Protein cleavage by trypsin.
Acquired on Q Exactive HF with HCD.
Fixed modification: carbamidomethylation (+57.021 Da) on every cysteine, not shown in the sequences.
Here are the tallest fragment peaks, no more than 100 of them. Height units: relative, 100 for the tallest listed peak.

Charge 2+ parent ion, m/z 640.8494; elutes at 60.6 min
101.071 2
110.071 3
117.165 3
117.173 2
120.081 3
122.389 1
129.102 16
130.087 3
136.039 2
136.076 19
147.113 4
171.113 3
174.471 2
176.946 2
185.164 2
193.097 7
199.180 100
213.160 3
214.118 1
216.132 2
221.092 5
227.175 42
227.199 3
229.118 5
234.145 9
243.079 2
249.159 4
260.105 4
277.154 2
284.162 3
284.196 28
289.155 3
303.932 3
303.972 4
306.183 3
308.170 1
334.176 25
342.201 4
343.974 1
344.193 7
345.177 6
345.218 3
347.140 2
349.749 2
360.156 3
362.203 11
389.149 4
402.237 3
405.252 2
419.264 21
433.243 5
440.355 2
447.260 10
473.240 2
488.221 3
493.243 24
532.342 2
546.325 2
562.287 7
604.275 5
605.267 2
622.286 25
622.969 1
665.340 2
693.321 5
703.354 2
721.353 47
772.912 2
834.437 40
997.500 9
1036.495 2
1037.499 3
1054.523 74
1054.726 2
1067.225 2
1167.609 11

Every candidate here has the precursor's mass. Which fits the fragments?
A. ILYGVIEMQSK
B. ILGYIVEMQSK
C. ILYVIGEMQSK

(B)

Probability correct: 0.99
Identified fragments: y_1 147.11, y_2 234.15, y_3 362.20, y_4 493.24, y_5 622.29, y_6 721.35, y_7 834.44, y_8 997.50, y_9 1054.52, y_10 1167.61, b_2 227.18, b_3 284.20, b_4 447.26, y_1-H2O 129.10, y_1-NH3 130.09, y_2-H2O 216.13, y_3-H2O 344.19, y_3-NH3 345.18, y_5-H2O 604.28, y_9-NH3 1037.50, a_2 199.18, a_4 419.26, internal LG 171.11, internal IV-CO 185.16, internal GY-CO 193.10, internal IV 213.16, internal GY 221.09, internal VE 229.12, internal YI-CO 249.16, internal MQ 260.11, internal YI 277.15, internal LGY 334.18, internal IVE 342.20, internal MQS 347.14, internal VEM 360.16, internal EMQ 389.15, internal GYIV 433.24, internal IVEM 473.24, imm Q 101.07, imm Y 136.08